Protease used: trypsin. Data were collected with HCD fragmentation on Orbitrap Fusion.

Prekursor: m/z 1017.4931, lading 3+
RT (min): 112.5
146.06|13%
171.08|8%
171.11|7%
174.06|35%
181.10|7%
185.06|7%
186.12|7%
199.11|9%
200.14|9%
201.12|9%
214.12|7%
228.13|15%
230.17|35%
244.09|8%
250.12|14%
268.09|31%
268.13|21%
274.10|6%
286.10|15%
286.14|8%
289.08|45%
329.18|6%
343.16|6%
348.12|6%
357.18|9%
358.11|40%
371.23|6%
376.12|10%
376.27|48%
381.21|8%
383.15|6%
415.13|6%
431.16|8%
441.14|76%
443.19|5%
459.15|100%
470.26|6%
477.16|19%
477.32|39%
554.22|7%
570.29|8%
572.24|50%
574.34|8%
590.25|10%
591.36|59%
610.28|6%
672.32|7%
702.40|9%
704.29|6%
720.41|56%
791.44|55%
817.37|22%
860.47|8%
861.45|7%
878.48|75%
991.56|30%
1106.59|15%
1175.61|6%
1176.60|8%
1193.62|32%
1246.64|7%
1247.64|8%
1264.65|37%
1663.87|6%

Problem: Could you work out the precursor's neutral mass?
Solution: Evaluating 3 × (m/z − 1.00728) gives 3049.457 Da.

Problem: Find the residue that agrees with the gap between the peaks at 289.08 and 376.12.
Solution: The gap equals 87.04 and corresponds to serine (S), which has a residue mass of 87.03.

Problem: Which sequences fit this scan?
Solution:
1. (ac)-MDSTLNIENVNDPTSIASDLSAENTK(tmt) [0.99]

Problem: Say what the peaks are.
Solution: 459.15 [b4-18] | 878.48 [y6] | 591.36 [y3] | 720.41 [y4] | 791.44 [y5] | 572.24 [b5-18] | 376.27 [y1] | 289.08 [b2] | 358.11 [b3-18] | 477.32 [y2] | 1264.65 [y10] | 230.17 [cleaved tag] | 174.06 [b1] | 1193.62 [y9] | 991.56 [y7] | 817.37 [b7] | 268.13 [internal PTS-18] | 477.16 [b4] | 1106.59 [y8] | 228.13 [internal LN] | 146.06 [a1] | 590.25 [b5] | 376.12 [b3] | 357.18 [internal NIE] | 702.40 [y4-18] | 199.11 [internal PT] | 201.12 [internal SI] | 200.14 [internal LN-28] | 860.47 [y6-18] | 1247.64 [y10-17] | 244.09 [internal EN] | 1176.60 [y9-17] | 574.34 [y3-17] | 286.14 [internal PTS] | 214.12 [internal NV] | 171.11 [internal PT-28] | 1246.64 [y10-18] | 181.10 [internal PT-18] | 186.12 [internal NV-28] | 861.45 [y6-17] | 274.10 [internal ASD] | 329.18 [internal TLN] | 1175.61 [y9-18] | 470.26 [internal LNIE] | 343.16 [internal ENV] | 348.12 [a3] | 704.29 [b6] | 443.19 [internal NVND]